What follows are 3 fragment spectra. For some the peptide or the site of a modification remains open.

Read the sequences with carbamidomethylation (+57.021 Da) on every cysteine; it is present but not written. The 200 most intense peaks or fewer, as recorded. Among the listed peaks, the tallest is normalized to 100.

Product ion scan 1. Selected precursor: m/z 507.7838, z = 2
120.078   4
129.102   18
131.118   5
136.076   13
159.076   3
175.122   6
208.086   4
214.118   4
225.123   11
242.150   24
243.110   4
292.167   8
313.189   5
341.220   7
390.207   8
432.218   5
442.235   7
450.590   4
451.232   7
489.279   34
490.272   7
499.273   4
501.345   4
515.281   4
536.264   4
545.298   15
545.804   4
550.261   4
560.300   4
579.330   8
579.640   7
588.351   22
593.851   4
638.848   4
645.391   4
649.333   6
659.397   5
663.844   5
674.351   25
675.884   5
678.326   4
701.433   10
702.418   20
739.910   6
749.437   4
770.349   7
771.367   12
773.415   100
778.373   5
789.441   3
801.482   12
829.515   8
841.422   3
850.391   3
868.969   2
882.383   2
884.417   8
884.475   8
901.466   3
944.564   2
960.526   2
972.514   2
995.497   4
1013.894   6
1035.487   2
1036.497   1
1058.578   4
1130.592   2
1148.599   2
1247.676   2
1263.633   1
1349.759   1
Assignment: LQVELQER
Confidence in the match: 0.90
Mods: none | Precursor neutral mass: 1013.553 Da
Peak annotations:
175.122 → y1
432.218 → y3
545.298 → y4
674.351 → y5
773.415 → y6
901.466 → y7
451.232 → y7^2
242.150 → b2
341.220 → b3
442.235 → y7-H2O^2
225.123 → b2-NH3
499.273 → precursor-NH3^2

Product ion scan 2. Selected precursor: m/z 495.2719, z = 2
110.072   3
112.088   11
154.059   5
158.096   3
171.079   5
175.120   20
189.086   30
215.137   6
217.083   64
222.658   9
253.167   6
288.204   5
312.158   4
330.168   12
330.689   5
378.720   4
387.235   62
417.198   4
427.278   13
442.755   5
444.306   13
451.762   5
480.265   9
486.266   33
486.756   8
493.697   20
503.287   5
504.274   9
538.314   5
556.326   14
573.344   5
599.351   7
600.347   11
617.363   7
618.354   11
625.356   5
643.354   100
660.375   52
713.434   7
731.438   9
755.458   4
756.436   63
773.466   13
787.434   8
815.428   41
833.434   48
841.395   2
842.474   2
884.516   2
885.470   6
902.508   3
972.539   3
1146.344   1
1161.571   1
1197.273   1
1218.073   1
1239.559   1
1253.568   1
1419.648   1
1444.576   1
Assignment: SEISELRR
Confidence in the match: 0.90
Mods: none | Precursor neutral mass: 988.529 Da
Peak annotations:
175.120 → y1
444.306 → y3
573.344 → y4
660.375 → y5
330.689 → y5^2
773.466 → y6
387.235 → y6^2
902.508 → y7
451.762 → y7^2
217.083 → b2
330.168 → b3
417.198 → b4
815.428 → b7
158.096 → y1-NH3
427.278 → y3-NH3
556.326 → y4-NH3
643.354 → y5-NH3
755.458 → y6-H2O
756.436 → y6-NH3
378.720 → y6-NH3^2
885.470 → y7-NH3
442.755 → y7-H2O^2
312.158 → b3-H2O
189.086 → a2
787.434 → a7
486.266 → precursor-H2O^2
486.756 → precursor-NH3^2
112.088 → imm. R-NH3

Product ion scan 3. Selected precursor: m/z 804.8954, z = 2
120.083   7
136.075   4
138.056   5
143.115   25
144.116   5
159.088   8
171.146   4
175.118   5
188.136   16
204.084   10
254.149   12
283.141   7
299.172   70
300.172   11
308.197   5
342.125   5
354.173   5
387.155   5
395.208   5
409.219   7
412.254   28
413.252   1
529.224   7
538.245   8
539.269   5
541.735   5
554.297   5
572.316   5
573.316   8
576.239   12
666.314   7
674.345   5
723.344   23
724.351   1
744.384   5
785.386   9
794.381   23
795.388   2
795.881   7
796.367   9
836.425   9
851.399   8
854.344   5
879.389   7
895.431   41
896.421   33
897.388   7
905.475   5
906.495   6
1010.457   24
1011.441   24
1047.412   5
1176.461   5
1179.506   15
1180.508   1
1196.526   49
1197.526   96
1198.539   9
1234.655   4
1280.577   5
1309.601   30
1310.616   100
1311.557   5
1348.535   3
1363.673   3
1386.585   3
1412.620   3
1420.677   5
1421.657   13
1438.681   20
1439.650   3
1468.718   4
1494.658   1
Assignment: unassigned
Precursor neutral mass: 1607.776 Da

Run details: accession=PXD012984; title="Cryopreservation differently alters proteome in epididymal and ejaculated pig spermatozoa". The sample originates from Sus scrofa domesticus. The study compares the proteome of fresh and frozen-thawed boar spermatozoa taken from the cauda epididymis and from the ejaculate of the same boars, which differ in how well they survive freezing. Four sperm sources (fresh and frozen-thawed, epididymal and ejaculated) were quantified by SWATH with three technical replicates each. Proteins were subjected to digestion with trypsin. Mass spectrometer: TripleTOF 5600.